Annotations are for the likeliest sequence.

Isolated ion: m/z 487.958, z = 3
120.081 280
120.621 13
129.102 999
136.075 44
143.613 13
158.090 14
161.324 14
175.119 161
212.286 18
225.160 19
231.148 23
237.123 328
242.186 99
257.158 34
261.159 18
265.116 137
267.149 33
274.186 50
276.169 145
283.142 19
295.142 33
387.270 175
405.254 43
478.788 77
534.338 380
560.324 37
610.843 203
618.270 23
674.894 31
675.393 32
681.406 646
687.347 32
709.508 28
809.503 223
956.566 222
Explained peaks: [(681.406, "y5"), (534.338, "y4"), (237.123, "internal-TY-CO"), (120.081, "imm. F"), (809.503, "y6"), (956.566, "y7"), (610.843, "y9++"), (387.270, "y3"), (175.119, "y1"), (276.169, "internal-FK"), (265.116, "internal-TY"), (242.186, "b2"), (478.788, "y7++"), (274.186, "y2"), (136.075, "imm. Y"), (405.254, "y6++"), (560.324, "y8++"), (257.158, "y2-NH3"), (295.142, "internal-FF"), (267.149, "internal-FF-CO"), (675.393, "y10++ 13C"), (674.894, "y10++"), (225.160, "b2-NH3"), (261.159, "internal-FI"), (158.090, "y1-NH3")]
Proposed sequence: LKTYFKFFIVR
Confidence in the match: confident
Elemental formula: C75H112N16O14
Calculated mass: 1460.8544 Da
Intensity explained: 75%
Measured neutral mass: 1460.852 Da
Residues the ladder does not order: none

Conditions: Organism(s): Homo sapiens. Enzymatic digestion was performed using trypsin. The fragments were produced by HCD.